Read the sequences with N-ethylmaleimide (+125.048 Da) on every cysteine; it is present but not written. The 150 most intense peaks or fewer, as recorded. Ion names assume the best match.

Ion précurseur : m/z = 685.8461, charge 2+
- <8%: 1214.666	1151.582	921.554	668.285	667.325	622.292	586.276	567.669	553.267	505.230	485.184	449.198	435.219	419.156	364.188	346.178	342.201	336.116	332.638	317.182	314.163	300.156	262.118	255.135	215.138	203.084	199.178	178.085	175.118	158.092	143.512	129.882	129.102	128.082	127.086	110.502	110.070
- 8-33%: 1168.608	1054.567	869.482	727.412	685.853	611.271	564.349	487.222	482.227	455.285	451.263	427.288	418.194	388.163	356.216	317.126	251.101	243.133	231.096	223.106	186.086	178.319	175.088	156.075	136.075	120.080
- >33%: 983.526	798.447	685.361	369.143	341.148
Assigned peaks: y1 175.12 | y3 451.26 | y4 564.35 | y5 727.41 | y6 798.45 | y7 869.48 | y8 983.53 | y9 1054.57 | y10 1168.61 | b2 203.08 | b3 317.13 | b4 388.16 | y1-NH3 158.09 | y10-NH3 1151.58 | b5-NH3 485.18 | a2 175.09 | imm(Y) 136.08
Ranking: {"AMNANAAYIYIR": "confident, 99%"}
Molecular formula: C61H95N17O17S; Monoisotopic mass: 1369.6813 Da; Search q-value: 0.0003

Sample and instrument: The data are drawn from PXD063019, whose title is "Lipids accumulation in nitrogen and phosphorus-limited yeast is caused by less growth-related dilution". The study's record names Yarrowia lipolytica and Rhodotorula toruloides. The sample: strain: IFO0880; material: cells; method: label-free data-dependent acquisition, Orbitrap Fusion Lumos. Digestion was done with trypsin. Fragmentation mode: HCD.